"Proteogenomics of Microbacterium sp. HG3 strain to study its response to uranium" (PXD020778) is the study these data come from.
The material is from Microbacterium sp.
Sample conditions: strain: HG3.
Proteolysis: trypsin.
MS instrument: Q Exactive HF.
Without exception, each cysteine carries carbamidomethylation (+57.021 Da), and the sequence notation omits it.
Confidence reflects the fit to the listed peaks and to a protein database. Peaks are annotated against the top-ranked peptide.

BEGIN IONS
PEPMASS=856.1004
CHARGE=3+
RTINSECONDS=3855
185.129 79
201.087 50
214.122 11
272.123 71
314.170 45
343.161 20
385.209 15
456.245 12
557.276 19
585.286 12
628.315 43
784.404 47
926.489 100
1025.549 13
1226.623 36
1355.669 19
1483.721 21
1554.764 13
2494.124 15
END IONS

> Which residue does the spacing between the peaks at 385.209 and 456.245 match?
The two peaks differ by 71.036; this matches alanine (A), residue mass 71.037.

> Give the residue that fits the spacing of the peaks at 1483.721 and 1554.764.
A residue mass of 71.037, that of alanine (A), matches the observed gap of 71.043.

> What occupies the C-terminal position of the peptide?
Arginine, i.e. R.

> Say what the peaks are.
557.276: y5 | 628.315: y6 | 784.404: y8 | 926.489: y10 | 1025.549: y11 | 1226.623: y13 | 1355.669: y14 | 1483.721: y16 | 1554.764: y17 | 185.129: b2 | 314.170: b3 | 385.209: b4 | 456.245: b5 | 585.286: b6 | 201.087: int(AE) | 272.123: int(AEA) | 343.161: int(AEAA)

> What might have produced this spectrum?
LAEAAEASVGLAGAESNVAAGVASTGHR
Confidence: 0.99
Could also be: none

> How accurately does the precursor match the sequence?
Calc. m/z 856.1000, error +0.4 ppm.

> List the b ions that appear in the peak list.
b2, b3, b4, b5 and b6.

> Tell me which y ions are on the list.
y5, y6, y8, y10, y11, y13, y14, y16 and y17.